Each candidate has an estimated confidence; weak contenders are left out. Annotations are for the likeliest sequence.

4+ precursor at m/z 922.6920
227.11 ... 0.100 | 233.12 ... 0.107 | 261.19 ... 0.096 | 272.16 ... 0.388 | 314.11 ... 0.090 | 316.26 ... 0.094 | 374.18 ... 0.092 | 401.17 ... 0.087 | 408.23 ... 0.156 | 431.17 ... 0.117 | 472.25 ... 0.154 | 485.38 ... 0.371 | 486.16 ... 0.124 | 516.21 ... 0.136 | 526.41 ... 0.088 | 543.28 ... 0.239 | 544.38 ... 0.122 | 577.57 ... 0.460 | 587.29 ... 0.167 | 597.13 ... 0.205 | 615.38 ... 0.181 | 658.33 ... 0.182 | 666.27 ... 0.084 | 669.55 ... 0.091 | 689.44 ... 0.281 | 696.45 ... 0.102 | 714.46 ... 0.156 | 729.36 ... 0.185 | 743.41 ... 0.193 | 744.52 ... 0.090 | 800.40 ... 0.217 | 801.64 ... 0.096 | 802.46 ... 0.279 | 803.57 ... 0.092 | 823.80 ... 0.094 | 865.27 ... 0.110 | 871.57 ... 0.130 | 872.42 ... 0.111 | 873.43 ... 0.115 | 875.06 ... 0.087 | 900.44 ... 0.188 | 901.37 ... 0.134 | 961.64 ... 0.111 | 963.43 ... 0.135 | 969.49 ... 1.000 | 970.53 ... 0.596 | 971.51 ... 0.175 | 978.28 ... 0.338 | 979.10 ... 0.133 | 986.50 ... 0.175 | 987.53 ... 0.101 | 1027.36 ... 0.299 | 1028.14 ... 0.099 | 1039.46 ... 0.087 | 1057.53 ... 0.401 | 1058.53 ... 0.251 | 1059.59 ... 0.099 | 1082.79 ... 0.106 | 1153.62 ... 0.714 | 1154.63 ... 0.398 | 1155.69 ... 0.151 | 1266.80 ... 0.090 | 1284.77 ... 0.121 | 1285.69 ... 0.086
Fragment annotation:
| m/z | ion |
|---|---|
| 272.16 | y2 |
| 401.17 | y3 |
| 472.25 | y4 |
| 543.28 | y5 |
| 743.41 | y7 |
| 872.42 | y8 |
| 969.49 | y9 |
| 485.38 | y9^2 |
| 1284.77 | y12 |
| 261.19 | b2 |
| 374.18 | b3 |
| 431.17 | b4 |
| 615.38 | b6 |
| 729.36 | b8 |
| 800.40 | b9 |
| 986.50 | b11 |
| 1057.53 | b12 |
| 961.64 | b21-H3PO4^2 |
| 1153.62 | b25-H3PO4^2 |
| 233.12 | a2 |
| 744.52 | y7 iso1 |
| 970.53 | y9 iso1 |
| 987.53 | b11 iso1 |
| 1058.53 | b12 iso1 |
| 1285.69 | y12 iso1 |
Call: FLLGPSGGAGEAPGS(ph)PDTEQALSALSDLPESLAAEPR [favoured]; alternatively FLLGPSGGAGEAPGSPDTEQALS(ph)ALSDLPESLAAEPR [outside chance]; alternatively FLLGPSGGAGEAPGSPDT(ph)EQALSALSDLPESLAAEPR [outside chance]
Taxon: Homo sapiens
Measured neutral mass: 3686.739 Da

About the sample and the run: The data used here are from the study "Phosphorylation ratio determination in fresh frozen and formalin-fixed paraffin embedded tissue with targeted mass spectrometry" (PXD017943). Taxonomy: Homo sapiens. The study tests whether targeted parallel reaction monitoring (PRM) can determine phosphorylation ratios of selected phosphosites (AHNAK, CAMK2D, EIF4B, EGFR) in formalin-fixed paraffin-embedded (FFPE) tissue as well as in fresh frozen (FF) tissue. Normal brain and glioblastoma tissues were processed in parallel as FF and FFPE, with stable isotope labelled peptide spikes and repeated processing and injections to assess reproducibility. Sample conditions: material: fresh frozen brain tissue; clinical group: normal brain. The peptides were measured on Orbitrap Fusion Lumos. Low-resolution MS/MS; allow 0.5 m/z on fragment masses.